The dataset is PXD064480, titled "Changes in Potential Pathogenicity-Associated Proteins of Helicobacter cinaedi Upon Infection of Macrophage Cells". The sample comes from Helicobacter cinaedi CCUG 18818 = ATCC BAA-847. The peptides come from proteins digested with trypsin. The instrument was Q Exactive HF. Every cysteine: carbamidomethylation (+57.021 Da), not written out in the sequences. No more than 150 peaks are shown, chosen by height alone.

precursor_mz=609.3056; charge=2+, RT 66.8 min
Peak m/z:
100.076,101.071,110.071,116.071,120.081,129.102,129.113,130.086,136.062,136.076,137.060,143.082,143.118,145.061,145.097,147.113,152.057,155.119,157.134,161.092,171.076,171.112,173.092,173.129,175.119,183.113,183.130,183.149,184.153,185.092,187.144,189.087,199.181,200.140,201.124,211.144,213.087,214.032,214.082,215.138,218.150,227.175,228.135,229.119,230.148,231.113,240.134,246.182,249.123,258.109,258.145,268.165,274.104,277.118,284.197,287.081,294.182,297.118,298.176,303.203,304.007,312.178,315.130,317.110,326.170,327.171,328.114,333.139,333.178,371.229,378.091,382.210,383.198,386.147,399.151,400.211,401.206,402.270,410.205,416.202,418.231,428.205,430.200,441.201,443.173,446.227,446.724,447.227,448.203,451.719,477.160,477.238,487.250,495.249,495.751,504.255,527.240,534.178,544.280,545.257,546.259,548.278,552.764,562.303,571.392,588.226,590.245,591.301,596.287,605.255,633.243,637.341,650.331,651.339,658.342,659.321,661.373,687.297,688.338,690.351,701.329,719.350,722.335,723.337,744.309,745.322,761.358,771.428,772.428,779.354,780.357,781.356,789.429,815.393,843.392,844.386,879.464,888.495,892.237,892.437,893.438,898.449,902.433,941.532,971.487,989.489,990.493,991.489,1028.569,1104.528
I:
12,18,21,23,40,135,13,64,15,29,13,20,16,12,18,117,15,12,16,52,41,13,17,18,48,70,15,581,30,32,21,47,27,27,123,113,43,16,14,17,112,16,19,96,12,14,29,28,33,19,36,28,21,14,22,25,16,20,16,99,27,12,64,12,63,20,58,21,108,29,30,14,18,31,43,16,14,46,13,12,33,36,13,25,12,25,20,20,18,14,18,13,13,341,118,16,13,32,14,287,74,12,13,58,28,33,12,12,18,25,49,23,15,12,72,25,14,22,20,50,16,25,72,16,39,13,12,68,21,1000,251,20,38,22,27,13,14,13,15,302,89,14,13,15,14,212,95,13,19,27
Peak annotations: y_1 +K (147.113), y_2 +V (246.182), y_3 +G (303.203), y_4 +V (402.270), y_5 +C (562.303), y_6 +C (722.335), y_7 +G (779.354), y_8 +I (892.437), y_9 +P (989.489), y_9++ (495.249), y_10 +D (1104.528), y_10++ (552.764), b_2 +ID (229.119), b_3 +P (326.170), y_1-H2O (129.102), y_1-NH3 (130.086), a_2 (201.124), a_3 (298.176), int. IG-CO (143.118), int. IG (171.112), int. PI-CO (183.149), int. DP-CO (185.092), int. PI (211.144), int. DP (213.087), int. PIG (268.165), int. GCC (378.091), int. GCCV (477.160), int. PIGCC (588.226), int. PIGCCV (687.297), int. PI-CO isotope (184.153), b_3 isotope (327.171), y_9++ isotope (495.751), y_6 isotope (723.337), y_7 isotope (780.357), y_7 2nd isotope (781.356), y_8 isotope (893.438), y_9 isotope (990.493), y_9 2nd isotope (991.489)
Best candidate: IDPIGCCVGVK, almost certain
Calculated monoisotopic mass: 1216.5944 Da
Backbone bonds with an ion: 10 of 10
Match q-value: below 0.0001
Organism: Helicobacter cinaedi
Neutral mass: 1216.597 Da
Stretches of unproven order: none